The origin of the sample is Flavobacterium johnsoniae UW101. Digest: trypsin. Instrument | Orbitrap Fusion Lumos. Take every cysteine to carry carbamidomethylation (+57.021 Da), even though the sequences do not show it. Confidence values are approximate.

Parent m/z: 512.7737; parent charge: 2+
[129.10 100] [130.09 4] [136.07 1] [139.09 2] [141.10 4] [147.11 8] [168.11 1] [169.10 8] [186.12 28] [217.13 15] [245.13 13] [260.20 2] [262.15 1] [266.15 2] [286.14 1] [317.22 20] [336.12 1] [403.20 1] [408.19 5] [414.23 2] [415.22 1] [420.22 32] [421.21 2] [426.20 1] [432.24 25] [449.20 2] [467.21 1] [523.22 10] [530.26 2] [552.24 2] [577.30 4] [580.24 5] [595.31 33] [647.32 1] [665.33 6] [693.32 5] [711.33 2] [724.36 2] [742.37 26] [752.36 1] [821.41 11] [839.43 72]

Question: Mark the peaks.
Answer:
mz,ion
129.10,y1-18
130.09,y1-17
136.07,imm(Y)
147.11,y1
168.11,b2-18
169.10,b2-17
186.12,b2
217.13,int PF-28
245.13,int PF
260.20,y2
266.15,b3-17
286.14,int N[+0.9840]GL
317.22,y3
336.12,int YN[+0.9840]G
408.19,int PFY
414.23,y4-18
415.22,y4-17
420.22,y7^2
432.24,y4
449.20,int YN[+0.9840]GL
523.22,int PFYN[+0.9840]
580.24,int PFYN[+0.9840]G
595.31,y5
693.32,int PFYN[+0.9840]GL
742.37,y6
839.43,y7

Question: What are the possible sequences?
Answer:
1. GKPFYN[+0.9840]GLK: 0.99

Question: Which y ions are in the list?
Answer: y1, y2, y3, y4, y5, y6 and y7.

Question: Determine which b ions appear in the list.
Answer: b2.

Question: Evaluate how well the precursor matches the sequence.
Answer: That is an error of -5.9 ppm, since the calculated m/z is 512.7767.